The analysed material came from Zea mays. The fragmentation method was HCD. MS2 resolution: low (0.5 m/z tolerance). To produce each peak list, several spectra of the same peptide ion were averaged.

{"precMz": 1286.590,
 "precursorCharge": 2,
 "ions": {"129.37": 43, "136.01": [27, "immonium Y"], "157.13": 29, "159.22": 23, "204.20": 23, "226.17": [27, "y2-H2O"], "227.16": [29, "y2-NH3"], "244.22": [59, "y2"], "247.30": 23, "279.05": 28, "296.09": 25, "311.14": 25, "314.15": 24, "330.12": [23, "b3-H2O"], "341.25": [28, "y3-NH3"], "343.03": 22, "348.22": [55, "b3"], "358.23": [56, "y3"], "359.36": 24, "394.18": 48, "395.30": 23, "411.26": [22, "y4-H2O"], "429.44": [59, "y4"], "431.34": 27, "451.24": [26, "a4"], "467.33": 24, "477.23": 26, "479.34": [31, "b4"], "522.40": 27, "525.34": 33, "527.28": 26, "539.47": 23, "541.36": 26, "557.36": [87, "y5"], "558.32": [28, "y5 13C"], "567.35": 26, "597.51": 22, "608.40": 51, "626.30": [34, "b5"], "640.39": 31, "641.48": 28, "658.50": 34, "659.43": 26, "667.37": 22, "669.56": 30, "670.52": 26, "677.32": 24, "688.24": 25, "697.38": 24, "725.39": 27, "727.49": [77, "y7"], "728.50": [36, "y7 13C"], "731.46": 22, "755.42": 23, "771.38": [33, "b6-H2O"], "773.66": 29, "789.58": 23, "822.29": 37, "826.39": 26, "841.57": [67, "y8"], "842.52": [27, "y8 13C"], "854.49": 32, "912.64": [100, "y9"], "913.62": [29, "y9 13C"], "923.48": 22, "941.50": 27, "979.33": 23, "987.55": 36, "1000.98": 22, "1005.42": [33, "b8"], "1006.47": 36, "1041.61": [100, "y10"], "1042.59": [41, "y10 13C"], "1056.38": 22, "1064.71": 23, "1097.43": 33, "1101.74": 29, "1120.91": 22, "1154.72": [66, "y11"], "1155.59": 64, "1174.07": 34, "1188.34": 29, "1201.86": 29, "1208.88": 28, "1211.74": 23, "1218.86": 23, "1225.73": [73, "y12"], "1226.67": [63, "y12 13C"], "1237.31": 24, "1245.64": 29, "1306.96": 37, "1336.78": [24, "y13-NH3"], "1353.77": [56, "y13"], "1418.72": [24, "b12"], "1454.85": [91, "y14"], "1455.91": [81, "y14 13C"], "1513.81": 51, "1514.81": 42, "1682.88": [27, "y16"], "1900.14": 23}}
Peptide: TMDMM[Oxidation]YTDITQALEANGIQANPK
Probability correct: 60%
Alternatives: TMDM[Oxidation]MYTDITQALEANGIQANPK, 40%
Positional isomers that this scan does not fully resolve.